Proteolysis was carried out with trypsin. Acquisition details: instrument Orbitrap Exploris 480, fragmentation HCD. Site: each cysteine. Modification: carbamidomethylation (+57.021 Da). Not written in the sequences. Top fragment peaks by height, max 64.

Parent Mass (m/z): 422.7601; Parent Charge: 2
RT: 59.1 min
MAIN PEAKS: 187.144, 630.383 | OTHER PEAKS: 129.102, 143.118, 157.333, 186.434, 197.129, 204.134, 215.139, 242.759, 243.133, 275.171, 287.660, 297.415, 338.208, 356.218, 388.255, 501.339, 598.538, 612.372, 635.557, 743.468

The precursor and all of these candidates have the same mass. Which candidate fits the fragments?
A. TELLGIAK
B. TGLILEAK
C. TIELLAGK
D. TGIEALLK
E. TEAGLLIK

C, i.e. TIELLAGK. Matched b and y ions stand at 3 for A, 1 for B, 7 for C, 1 for D and 1 for E.

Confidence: 99%
Marked peaks: y1-H2O = 129.102, a2 = 187.144, b2-H2O = 197.129, y2 = 204.134, b2 = 215.139, int. IE = 243.133, y3 = 275.171, int. IEL-H2O = 338.208, int. IEL = 356.218, y4 = 388.255, y5 = 501.339, y6-H2O = 612.372, y6 = 630.383, y7 = 743.468